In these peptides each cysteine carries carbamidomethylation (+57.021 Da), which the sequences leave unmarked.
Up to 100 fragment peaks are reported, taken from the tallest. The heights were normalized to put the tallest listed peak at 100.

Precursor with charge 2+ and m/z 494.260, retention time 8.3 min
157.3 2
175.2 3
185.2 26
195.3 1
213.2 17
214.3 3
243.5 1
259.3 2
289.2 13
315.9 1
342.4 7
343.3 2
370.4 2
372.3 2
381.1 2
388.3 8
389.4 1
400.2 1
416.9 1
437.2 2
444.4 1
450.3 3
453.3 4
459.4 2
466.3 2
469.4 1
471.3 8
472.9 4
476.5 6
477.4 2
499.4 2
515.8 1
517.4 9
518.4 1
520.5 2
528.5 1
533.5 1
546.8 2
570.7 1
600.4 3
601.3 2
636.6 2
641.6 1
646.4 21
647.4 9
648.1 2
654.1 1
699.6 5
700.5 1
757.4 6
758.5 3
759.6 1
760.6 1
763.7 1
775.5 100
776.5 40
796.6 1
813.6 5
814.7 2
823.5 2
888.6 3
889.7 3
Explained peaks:
y1: 175.2
y2: 289.2
y4: 517.4
y5: 646.4
y6: 775.5
y7: 888.6
b2: 213.2
b3: 342.4
b4: 471.3
b5: 600.4
b6: 699.6
b7: 813.6
y1-H2O: 157.3
y6-H2O: 757.4
b4-H2O: 453.3
a2: 185.2
y4 iso1: 518.4
b5 iso1: 601.3
y5 iso1: 647.4
b6 iso1: 700.5
y6 iso1: 776.5
b7 iso1: 814.7
Rank 1: VIEEEVNR (prob. 99%)
Modified residues: none; Calculated mass: 986.5033 Da; Protein: Uncharacterized protein (A0A8R1WHV7); Protein positions: 516-523; Observed mass: 986.505 Da

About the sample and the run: This one is from Bombyx mori. Conditions of this sample: strain: BmN4; material: cell lysate; extract: anti-Ago3 immunoprecipitate. The peptides result from digestion with trypsin. Measured on LTQ Orbitrap Velos (CID). MS2 resolution: low (0.5 m/z tolerance).